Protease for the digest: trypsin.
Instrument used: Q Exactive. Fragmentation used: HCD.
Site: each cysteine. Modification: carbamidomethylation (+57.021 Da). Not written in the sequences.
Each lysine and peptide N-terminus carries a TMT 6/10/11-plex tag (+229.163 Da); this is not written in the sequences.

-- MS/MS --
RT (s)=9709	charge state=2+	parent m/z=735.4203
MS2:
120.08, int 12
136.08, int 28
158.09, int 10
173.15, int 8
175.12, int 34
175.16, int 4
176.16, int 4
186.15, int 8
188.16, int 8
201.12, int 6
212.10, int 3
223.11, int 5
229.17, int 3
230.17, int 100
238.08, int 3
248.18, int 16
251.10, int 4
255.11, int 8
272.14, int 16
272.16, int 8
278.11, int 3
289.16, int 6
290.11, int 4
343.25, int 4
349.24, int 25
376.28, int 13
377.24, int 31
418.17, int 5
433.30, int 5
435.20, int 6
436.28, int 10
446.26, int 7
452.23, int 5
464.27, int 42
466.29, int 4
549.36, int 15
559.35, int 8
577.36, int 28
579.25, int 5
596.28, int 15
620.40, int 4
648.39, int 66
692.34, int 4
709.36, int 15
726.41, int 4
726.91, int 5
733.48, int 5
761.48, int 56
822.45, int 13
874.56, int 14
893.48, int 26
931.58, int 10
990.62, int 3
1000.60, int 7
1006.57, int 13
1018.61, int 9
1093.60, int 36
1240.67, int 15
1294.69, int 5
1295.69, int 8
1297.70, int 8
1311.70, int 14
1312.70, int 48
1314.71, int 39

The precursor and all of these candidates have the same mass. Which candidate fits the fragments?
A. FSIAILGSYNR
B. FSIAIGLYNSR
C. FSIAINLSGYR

The answer is A. b and y ions matched: 17 for A, 12 for B and 11 for C.

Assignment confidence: 99%
Ion assignments: 230.17 whole tag; 648.39 b4; 761.48 b5; 464.27 b2; 1093.60 y10; 175.12 y1; 377.24 b1; 136.08 Y immonium; 577.36 b3; 893.48 y8; 349.24 a1; 272.14 y2-NH3; 709.36 y6; 596.28 y5; 549.36 a3; 874.56 b6; 822.45 y7; 1006.57 y9; 120.08 F immonium; 436.28 a2; 931.58 b7; 158.09 y1-NH3; 1018.61 b8; 559.35 b3-H2O; 272.16 SIA internal; 446.26 b2-H2O; 1000.60 b8-H2O; 435.20 y3-NH3; 201.12 SI internal; 289.16 y2; 579.25 y5-NH3; 223.11 SY-CO internal; 726.91 parent-NH3 2+; 452.23 y3; 733.48 a5; 692.34 y6-NH3; 726.41 parent-H2O 2+; 620.40 a4; 251.10 SY internal; 278.11 YN internal; 990.62 a8